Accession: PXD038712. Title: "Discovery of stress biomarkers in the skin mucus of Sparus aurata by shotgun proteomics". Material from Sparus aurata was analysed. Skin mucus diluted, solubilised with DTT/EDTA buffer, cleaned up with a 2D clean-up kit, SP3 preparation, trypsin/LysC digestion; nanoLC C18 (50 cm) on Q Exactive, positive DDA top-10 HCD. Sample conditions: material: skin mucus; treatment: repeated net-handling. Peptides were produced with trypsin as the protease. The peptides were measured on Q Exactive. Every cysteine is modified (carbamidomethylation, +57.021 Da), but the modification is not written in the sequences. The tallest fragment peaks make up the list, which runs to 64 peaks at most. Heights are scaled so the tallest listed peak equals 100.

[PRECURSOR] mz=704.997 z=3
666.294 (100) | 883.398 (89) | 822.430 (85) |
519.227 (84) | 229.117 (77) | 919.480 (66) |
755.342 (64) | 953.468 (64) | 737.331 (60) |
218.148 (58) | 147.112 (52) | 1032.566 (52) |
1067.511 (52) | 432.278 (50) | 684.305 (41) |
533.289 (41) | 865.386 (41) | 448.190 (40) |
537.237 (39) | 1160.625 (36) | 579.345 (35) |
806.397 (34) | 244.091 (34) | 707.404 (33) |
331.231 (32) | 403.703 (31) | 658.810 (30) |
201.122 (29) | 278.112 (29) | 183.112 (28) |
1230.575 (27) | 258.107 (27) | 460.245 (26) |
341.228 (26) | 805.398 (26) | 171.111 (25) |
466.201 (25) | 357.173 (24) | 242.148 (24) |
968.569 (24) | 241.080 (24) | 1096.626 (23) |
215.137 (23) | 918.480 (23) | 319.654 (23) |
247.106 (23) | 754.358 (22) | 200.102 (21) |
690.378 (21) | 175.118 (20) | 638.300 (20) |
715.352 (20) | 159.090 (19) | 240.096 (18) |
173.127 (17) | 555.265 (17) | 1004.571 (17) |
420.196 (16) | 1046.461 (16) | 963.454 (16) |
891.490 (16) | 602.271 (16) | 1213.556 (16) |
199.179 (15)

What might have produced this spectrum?
EGAAHAFAQYNMDQFTLAK
P(correct): 99%

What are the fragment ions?
666.294 b7-H2O | 883.398 b9 | 822.430 y7 | 519.227 b6-H2O | 755.342 b8 | 953.468 y8 | 737.331 b8-H2O | 218.148 y2 | 147.112 y1 | 1067.511 y9 | 432.278 y4 | 684.305 b7 | 865.386 b9-H2O | 448.190 b5-H2O | 537.237 b6 | 579.345 y5 | 244.091 internal DQ | 707.404 y6 | 331.231 y3 | 201.122 y2-NH3 | 278.112 internal YN | 1230.575 y10 | 258.107 b3 | 805.398 y7-NH3 | 466.201 b5 | 215.137 internal TL | 200.102 internal AQ | 690.378 y6-NH3 | 240.096 b3-H2O | 1046.461 b10 | 1213.556 y10-NH3

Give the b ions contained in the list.
b3, b5, b6, b7, b8, b9 and b10.

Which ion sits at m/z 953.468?
At m/z 953.468: y8, corresponding to the last 8 residues (MDQFTLAK), charge 1+.